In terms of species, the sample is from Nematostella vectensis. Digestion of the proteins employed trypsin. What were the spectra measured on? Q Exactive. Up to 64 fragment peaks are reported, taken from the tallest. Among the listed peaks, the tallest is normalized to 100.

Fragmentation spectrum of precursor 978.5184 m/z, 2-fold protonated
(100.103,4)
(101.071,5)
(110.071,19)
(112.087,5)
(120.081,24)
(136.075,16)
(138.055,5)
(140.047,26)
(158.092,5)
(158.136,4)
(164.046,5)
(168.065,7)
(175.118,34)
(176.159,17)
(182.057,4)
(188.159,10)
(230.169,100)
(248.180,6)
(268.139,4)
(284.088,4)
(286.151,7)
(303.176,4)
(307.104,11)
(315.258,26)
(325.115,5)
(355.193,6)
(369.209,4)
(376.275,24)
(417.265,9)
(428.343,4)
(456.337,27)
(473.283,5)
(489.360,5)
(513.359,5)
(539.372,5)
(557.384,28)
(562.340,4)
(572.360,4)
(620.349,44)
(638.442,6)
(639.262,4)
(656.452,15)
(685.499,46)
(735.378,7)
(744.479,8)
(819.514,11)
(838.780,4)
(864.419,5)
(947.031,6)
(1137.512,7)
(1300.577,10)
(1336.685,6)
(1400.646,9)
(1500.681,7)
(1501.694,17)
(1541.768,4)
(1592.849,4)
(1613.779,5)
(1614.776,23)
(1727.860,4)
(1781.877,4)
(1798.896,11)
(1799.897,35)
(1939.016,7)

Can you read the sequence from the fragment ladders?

The precursor sits at m/z 978.5184 with charge 2+, so the neutral mass is 1955.022 Da.

y-ion ladder, read starting at the C-terminus, from H2O plus a proton (19.018):
y1 175.118: +156.100 = R
y2 303.176: +128.058 = Q
y4 473.283: +170.107 = a gap, perhaps A + V, or G + L/I
y5 620.349: +147.066 = F
y6 735.378: +115.029 = D
y7 864.419: +129.041 = E
y? 1137.512: +273.093 = a gap, perhaps S + W
y? 1300.577: +163.065 = Y
y? 1500.681: +200.104 = a gap, perhaps L/I + S, or T + V
y? 1613.779: +113.098 = L/I
Subtracting the last y ion from MH+: 342.25 = L/I with the terminal +229.16

Stepping through the b ions from the N-terminus, beginning from a proton (1.007):
b2 456.337: +455.330 = perhaps L/I + L/I, after taking off the terminal +229.16
b3 557.384: +101.047 = T
b4 656.452: +99.068 = V
b5 819.514: +163.062 = Y
b? 1336.685: +517.171 = unidentified residues

Reading, N- to C-terminus: (tmt)-LLTVY[273.093 Da]EDF[170.107 Da]QR (unresolved stretches are given as masses). Any L could be I.

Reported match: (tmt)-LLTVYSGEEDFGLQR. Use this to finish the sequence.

Gap 273.093 -> SGE (273.096)
Gap 170.107 -> GL (170.106)
The peptide's calculated mass is 1955.020 Da.

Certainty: 0.99
Peaks accounted for: y1+ at 175.118; y2+ at 303.176; y4+ at 473.283; y5+ at 620.349; y6+ at 735.378; y7+ at 864.419; y10+ at 1137.512; y11+ at 1300.577; y13+ at 1500.681; y14+ at 1613.779; b2+ at 456.337; b3+ at 557.384; b4+ at 656.452; b5+ at 819.514; b10+ at 1336.685; y1-NH3+ at 158.092; y2-NH3+ at 286.151; b3-H2O+ at 539.372; b4-H2O+ at 638.442; a1+ at 315.258; a2+ at 428.343; immonium Q at 101.071; immonium R-NH3 at 112.087; immonium F at 120.081; immonium Y at 136.075; cleaved tag at 230.169